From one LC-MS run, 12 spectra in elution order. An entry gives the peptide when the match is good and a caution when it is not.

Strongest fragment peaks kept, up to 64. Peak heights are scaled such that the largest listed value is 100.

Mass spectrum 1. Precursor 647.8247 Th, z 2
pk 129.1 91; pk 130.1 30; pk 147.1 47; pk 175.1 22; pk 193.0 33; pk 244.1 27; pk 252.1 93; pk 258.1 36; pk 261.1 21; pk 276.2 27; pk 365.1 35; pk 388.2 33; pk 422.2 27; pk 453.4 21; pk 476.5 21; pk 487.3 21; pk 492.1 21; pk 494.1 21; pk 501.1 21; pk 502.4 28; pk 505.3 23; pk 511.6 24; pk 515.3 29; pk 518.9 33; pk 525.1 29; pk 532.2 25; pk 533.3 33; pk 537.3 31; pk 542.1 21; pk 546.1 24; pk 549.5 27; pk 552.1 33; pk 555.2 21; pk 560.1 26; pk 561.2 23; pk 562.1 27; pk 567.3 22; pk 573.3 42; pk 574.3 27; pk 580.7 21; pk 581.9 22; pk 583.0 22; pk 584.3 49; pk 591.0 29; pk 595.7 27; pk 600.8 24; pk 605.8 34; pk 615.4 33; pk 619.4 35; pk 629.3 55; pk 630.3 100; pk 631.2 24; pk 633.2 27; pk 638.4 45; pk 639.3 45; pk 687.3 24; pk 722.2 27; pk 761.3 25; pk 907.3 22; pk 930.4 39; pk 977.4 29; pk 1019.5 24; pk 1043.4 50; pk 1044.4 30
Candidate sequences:
1. (cam)-GHLENNPSLEK (0.40)
2. GH(cam)LENNPSLEK (0.35)
The doubt is over which residue is modified.
Peak assignments, taking the likeliest candidate: y1-18 = 129.1 | y1 = 147.1 | b2 = 252.1 | y2 = 276.2 | b3 = 365.1 | b4 = 494.1 | y5-18 = 555.2 | y5 = 573.3 | y10(2+) = 591.0 | y6 = 687.3 | b6 = 722.2 | y8 = 930.4 | b9 = 1019.5 | y9 = 1043.4 | y9 isotope = 1044.4

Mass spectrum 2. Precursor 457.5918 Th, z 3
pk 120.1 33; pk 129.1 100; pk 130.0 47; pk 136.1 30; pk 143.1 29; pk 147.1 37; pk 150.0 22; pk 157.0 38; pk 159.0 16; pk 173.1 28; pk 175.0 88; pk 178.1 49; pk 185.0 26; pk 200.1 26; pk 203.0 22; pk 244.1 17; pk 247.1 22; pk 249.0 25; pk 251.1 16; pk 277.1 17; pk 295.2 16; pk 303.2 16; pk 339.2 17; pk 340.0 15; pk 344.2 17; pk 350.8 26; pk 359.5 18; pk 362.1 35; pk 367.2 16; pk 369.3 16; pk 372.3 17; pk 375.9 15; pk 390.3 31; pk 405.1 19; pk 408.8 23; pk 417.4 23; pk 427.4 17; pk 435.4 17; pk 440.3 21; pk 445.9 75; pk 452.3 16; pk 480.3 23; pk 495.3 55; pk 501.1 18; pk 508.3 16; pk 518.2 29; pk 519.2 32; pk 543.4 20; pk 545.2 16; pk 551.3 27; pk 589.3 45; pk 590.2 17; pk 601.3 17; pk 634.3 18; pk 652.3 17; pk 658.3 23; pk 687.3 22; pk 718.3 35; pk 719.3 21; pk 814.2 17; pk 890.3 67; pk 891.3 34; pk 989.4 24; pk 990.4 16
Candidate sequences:
1. RPLLATAQNSGNK at M+1 (0.99)
Peak assignments: a1 or y1-18 = 129.1 | y1 = 147.1 | y2-17 = 244.1 | a3 = 339.2 | y7(2+) = 359.5 | b7(2+) = 362.1 | b3 = 367.2 | y4 = 405.1 | b8-18(2+) = 417.4 | y9(2+) = 445.9 | a4 = 452.3 | b4 = 480.3 | y5 = 519.2 | b5 = 551.3 | b6-18 = 634.3 | b6 = 652.3 | y7 = 718.3 | y9 = 890.3 | y9 isotope = 891.3

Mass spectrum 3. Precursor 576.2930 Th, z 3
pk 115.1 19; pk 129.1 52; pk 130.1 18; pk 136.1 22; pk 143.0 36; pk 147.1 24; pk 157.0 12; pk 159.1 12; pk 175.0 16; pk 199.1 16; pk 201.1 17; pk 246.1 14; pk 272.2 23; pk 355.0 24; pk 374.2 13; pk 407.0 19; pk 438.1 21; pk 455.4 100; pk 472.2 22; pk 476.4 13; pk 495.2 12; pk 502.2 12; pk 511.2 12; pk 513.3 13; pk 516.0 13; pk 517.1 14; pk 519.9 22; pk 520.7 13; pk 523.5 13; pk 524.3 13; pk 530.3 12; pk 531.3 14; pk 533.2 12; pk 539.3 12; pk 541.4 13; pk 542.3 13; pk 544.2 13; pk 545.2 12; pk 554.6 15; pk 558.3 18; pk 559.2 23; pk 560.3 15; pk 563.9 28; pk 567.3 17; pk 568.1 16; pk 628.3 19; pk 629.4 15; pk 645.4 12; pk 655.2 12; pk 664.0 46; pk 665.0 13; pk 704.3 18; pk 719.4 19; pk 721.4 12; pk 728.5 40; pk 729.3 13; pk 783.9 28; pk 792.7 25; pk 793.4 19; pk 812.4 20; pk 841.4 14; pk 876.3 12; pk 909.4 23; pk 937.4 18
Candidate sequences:
1. AAEEAETALHGSAN(deam)KVK (0.95)
Peak assignments: a2 = 115.1 | y1-18 = 129.1 | b2 = 143.0 | y1 = 147.1 | y2 = 246.1 | b3 = 272.2 | y3 = 374.2 | b5 = 472.2 | y10(2+) = 513.3 | y11(2+) = 563.9 | y12(2+) = 628.3 | y13(2+) = 664.0 | y7 = 704.3 | y14(2+) = 728.5 | y8 = 841.4

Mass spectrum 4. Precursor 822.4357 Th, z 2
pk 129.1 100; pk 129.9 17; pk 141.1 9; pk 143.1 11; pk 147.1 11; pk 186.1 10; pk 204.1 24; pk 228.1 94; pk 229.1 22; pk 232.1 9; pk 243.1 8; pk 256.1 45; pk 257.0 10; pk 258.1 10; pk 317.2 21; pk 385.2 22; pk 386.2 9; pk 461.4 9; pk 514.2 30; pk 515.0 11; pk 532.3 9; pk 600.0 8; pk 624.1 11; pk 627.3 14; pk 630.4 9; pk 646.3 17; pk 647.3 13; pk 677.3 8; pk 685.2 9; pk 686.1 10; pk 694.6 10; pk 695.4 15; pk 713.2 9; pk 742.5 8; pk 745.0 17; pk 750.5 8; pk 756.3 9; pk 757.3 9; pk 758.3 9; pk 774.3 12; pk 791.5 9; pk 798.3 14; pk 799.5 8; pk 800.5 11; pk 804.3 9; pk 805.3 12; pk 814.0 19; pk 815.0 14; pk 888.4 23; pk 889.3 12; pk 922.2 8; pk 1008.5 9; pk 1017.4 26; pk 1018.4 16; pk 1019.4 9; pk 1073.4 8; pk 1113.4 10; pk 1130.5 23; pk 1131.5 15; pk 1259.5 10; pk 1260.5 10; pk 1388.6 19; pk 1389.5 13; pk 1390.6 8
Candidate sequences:
1. (cam)-VVEELENKNSQLGK (0.70)
Peak assignments: a1 = 129.1 | y1 = 147.1 | y2-18 = 186.1 | y2 = 204.1 | a2 = 228.1 | b2 = 256.1 | y3 = 317.2 | b3 = 385.2 | b4 = 514.2 | b4 isotope = 515.0 | y5 = 532.3 | b5 = 627.3 | y11(2+) = 630.4 | y6 = 646.3 | b6 = 756.3 | y7 = 774.3 | y8 = 888.4 | y8 isotope = 889.3 | y9 = 1017.4 | y9 isotope = 1018.4 | y10 = 1130.5 | y10 isotope = 1131.5 | y11 = 1259.5 | y12 = 1388.6 | y12 isotope = 1389.5

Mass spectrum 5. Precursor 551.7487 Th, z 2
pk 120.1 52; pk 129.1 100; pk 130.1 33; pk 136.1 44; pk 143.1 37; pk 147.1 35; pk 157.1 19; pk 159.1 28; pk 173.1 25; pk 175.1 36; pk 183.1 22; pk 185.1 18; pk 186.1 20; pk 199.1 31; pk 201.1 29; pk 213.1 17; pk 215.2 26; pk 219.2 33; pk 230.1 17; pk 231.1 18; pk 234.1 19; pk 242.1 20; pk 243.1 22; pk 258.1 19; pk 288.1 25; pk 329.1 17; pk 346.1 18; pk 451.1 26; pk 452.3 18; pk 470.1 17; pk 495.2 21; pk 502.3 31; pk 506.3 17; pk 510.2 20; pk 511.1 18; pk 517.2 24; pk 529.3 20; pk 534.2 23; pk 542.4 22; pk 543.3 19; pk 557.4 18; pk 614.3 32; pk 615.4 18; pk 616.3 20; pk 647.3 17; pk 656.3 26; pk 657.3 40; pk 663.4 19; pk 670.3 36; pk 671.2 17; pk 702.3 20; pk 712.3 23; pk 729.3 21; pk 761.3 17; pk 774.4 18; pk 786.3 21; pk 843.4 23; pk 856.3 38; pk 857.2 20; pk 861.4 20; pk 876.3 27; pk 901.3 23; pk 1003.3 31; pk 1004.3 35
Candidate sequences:
1. EADGDYYLR at M+1 (0.99)
Peak assignments: imm(Y) = 136.1 | y1-18 = 157.1 | a2 = 173.1 | y1 = 175.1 | b2-18 = 183.1 | b2 = 201.1 | y2 or a3 = 288.1 | y3 or y7(2+) = 451.1 | b5-18 = 470.1 | prec-18(2+) = 542.4 | y4 = 614.3 | y5-17 = 712.3 | y5 = 729.3 | y6 = 786.3 | y7 = 901.3

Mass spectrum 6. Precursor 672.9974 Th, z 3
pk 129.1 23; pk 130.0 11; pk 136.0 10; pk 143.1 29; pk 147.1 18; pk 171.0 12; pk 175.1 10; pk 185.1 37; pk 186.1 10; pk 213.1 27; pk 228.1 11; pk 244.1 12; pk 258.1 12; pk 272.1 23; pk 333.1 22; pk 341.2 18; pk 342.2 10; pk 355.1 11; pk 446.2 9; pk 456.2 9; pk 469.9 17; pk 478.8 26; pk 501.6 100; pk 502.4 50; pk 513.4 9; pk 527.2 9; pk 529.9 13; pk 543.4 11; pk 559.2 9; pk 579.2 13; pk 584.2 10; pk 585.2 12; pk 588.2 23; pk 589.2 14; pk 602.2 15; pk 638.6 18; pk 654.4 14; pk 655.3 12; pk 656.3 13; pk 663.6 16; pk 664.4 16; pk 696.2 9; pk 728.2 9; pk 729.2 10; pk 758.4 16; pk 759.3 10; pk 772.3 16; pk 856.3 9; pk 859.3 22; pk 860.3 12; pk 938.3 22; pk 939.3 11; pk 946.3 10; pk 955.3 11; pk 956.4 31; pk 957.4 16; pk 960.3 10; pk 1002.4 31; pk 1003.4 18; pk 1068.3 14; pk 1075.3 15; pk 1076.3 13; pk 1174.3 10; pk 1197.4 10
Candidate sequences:
1. IVQDGVC(cam)SGGSPSGLTPEQK at M+1 (0.99)
Peak assignments: y1-18 = 129.1 | y1 = 147.1 | a2 = 185.1 | b2 = 213.1 | y2-17 = 258.1 | b3 = 341.2 | b4 = 456.2 | y12(2+) or b12(2+) = 579.2 | y5-17 = 585.2 | y5 = 602.2 | b16(2+) = 758.4 | y7 = 772.3 | b8 or y8 = 859.3 | b10-18 = 955.3 | y9 = 956.4 | y9 isotope = 957.4

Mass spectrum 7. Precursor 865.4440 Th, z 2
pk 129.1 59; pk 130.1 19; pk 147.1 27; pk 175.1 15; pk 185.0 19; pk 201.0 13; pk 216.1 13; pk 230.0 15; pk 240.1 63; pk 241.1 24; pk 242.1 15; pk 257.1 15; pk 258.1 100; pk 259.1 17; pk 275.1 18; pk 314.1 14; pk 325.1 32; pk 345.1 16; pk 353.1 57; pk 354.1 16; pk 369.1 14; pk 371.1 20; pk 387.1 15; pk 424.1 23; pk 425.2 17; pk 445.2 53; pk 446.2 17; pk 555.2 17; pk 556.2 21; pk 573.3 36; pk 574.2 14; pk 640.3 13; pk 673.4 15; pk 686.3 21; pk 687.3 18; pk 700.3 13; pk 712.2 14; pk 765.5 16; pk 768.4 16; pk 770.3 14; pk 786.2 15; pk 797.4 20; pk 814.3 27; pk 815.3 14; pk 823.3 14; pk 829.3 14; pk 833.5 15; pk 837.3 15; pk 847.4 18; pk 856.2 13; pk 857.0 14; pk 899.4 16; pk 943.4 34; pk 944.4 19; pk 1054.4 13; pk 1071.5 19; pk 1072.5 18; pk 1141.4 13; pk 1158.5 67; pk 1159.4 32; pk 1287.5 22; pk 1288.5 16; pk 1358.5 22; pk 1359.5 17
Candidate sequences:
1. EQIAESQEQIQGLQK at M+1 (0.99)
Peak assignments: y1-18 or y2-18(2+) = 129.1 | y1 = 147.1 | a2 = 230.0 | b2-18 = 240.1 | y2-18 = 257.1 | b2 = 258.1 | y2 = 275.1 | b3-18 = 353.1 | b3 = 371.1 | b4-18 = 424.1 | y4 = 445.2 | y4 isotope = 446.2 | y5-18 = 555.2 | y5-17 = 556.2 | y5 = 573.3 | y5 isotope = 574.2 | y6 = 686.3 | b7 = 786.2 | y7-17 = 797.4 | y7 = 814.3 | y7 isotope = 815.3 | y8 = 943.4 | y8 isotope = 944.4 | y9 = 1071.5 | y10 = 1158.5 | y10 isotope = 1159.4 | y11 = 1287.5 | y11 isotope = 1288.5 | y12 = 1358.5 | y12 isotope = 1359.5

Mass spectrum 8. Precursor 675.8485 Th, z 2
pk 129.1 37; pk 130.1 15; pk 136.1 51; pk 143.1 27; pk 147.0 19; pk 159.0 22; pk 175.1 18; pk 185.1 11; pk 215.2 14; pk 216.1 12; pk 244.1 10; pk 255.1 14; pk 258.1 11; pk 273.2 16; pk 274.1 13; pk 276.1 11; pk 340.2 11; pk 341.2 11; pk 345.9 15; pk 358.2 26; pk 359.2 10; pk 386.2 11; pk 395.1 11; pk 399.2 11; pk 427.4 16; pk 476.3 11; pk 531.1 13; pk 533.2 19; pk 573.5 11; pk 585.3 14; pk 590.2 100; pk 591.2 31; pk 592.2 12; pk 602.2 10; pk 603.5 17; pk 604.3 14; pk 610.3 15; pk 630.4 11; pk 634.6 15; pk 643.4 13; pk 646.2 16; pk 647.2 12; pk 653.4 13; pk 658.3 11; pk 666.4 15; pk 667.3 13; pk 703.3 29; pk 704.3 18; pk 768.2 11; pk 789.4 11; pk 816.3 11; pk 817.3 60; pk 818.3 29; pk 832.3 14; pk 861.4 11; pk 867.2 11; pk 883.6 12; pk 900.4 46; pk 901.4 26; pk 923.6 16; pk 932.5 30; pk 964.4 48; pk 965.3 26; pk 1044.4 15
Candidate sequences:
1. AGSGIM(ox)NLGGSLTR at M+1 (0.99)
Peak assignments: b2 = 129.1 | y1 = 175.1 | b4-18 = 255.1 | y2-18 = 258.1 | b4 = 273.2 | y2 = 276.1 | a5 = 358.2 | b5 = 386.2 | y4 = 476.3 | b6 or y5 = 533.2 | y6 = 590.2 | y6 isotope = 591.2 | prec-18(2+) = 666.4 | y7 = 703.3 | y8 or b9 = 817.3 | y9 = 964.4 | y9 isotope = 965.3

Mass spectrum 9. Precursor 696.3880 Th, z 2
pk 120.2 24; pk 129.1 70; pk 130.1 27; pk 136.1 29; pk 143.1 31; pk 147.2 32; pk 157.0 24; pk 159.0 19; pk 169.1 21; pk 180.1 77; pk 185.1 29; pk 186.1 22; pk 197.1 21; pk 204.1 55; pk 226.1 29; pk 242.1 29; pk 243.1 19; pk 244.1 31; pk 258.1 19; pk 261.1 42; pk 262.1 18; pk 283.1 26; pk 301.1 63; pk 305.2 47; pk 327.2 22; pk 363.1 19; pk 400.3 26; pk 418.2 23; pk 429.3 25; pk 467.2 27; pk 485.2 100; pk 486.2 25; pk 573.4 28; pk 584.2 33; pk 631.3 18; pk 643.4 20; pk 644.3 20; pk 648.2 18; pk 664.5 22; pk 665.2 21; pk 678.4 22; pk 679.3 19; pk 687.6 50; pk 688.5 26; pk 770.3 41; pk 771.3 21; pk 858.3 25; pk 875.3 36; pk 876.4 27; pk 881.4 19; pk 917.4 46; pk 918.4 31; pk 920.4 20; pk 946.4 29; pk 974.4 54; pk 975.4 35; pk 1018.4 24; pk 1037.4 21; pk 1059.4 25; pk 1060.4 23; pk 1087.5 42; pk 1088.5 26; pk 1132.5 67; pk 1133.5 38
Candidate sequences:
1. (cam)-IRNEFTGVLTGK (0.20)
2. IRNE(cam)FTGVLTGK (0.20)
The doubt is over which residue is modified.
Peak assignments, taking the likeliest candidate: imm(F) = 120.2 | y1-18 = 129.1 | a1 = 143.1 | y1 = 147.2 | y2 = 204.1 | y3 = 305.2 | b2 = 327.2 | y4 = 418.2 | prec-18(2+) = 687.6 | b7-17 = 858.3 | b7 = 875.3 | b8 = 974.4 | b8 isotope = 975.4 | b9 = 1087.5 | b9 isotope = 1088.5

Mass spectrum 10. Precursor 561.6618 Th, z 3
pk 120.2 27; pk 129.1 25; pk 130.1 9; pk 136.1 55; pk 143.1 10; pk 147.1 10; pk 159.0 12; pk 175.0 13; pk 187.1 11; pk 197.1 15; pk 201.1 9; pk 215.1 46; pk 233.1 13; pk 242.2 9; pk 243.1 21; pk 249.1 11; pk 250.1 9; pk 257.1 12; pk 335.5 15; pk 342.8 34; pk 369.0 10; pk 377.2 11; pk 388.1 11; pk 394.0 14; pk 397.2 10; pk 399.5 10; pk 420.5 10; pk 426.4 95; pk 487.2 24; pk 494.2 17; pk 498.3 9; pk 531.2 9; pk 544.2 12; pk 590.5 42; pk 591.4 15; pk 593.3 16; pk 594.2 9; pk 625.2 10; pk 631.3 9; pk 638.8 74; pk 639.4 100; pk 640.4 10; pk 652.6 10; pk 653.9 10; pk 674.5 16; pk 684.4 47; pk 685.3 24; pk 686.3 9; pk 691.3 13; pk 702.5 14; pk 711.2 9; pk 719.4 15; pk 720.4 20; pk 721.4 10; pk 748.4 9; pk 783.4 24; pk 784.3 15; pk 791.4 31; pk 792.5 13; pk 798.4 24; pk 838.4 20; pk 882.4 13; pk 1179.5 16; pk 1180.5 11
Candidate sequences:
1. EIYPPSLVVPNGLKR at M+1 (0.99)
Peak assignments: imm(Y) = 136.1 | y1 = 175.0 | a2 = 215.1 | b2 = 243.1 | y6(2+) = 342.8 | b3-18 or y11-18(3+) = 388.1 | y11(3+) = 394.0 | y12(3+) = 426.4 | y9(2+) = 498.3 | y11(2+) = 590.5 | y12(2+) = 638.8 | y6 = 684.4 | y6 isotope = 685.3 | y13(2+) = 720.4 | y7 = 783.4 | y7 isotope = 784.3 | y8 = 882.4 | y11 = 1179.5 | y11 isotope = 1180.5

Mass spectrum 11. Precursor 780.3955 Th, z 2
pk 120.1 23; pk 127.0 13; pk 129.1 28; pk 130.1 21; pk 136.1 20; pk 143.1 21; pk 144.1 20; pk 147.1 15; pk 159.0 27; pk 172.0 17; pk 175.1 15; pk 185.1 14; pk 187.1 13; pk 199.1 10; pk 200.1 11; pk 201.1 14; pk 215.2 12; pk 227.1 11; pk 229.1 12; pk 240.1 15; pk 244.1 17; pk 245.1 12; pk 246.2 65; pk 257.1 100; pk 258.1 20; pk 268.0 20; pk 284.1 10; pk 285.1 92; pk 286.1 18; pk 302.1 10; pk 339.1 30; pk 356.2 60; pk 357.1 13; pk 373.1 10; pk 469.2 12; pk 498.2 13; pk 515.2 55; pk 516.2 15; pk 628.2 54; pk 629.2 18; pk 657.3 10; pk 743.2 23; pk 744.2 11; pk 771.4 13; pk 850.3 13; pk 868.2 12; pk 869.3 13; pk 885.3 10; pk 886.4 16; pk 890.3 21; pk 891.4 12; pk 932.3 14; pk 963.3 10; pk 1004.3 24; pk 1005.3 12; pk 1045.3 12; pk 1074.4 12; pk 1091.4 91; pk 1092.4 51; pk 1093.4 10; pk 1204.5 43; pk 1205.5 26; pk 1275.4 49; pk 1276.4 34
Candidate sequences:
1. (cam)-NLAISNFDLPGDAR (0.85)
Peak assignments: imm(F) = 120.1 | b1 = 172.0 | y1 = 175.1 | y2 = 246.2 | a2 = 257.1 | b2-17 = 268.0 | b2 = 285.1 | b3-17 = 339.1 | b3 = 356.2 | b3 isotope = 357.1 | b4 = 469.2 | y5 = 515.2 | y5 isotope = 516.2 | y6 = 628.2 | y6 isotope = 629.2 | y7 = 743.2 | y7 isotope = 744.2 | prec-18(2+) = 771.4 | y8 = 890.3 | y8 isotope = 891.4 | b8 = 932.3 | y9 = 1004.3 | y9 isotope = 1005.3 | b9 = 1045.3 | y10-17 = 1074.4 | y10 = 1091.4 | y10 isotope = 1092.4 | y11 = 1204.5 | y11 isotope = 1205.5 | y12 = 1275.4 | y12 isotope = 1276.4

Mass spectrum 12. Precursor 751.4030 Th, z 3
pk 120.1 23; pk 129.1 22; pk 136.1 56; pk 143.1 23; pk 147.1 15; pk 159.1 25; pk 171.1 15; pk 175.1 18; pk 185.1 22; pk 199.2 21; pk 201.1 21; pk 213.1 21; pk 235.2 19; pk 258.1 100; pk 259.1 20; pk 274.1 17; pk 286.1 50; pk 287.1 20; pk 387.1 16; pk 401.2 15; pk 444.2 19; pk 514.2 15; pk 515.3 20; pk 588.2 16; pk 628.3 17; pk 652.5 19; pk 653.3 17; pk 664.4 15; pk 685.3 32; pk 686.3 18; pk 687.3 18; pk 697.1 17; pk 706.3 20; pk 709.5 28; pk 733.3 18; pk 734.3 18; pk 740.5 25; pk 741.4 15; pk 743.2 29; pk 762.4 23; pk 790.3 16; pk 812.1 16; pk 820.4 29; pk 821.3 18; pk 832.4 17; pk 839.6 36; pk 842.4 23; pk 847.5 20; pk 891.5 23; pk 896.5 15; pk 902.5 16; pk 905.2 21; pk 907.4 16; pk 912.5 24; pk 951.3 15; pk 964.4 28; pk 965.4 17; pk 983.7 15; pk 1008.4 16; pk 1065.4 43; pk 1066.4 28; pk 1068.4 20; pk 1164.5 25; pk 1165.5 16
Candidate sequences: no peptide assigned

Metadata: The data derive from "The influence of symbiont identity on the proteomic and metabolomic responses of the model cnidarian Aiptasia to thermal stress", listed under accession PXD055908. Source species: Exaiptasia diaphana. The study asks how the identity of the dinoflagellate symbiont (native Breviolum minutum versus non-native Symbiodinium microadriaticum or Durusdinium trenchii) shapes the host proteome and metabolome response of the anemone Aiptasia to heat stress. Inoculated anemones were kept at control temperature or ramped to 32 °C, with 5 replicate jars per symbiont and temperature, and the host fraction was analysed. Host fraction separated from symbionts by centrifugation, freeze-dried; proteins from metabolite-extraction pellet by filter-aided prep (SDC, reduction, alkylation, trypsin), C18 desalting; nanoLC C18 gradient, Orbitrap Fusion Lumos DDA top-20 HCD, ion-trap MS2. Sample details: material: host tissue fraction (symbionts removed). Digestion protease: trypsin. Data were collected with HCD fragmentation on Orbitrap Fusion Lumos. MS2 resolution: low (0.5 m/z tolerance).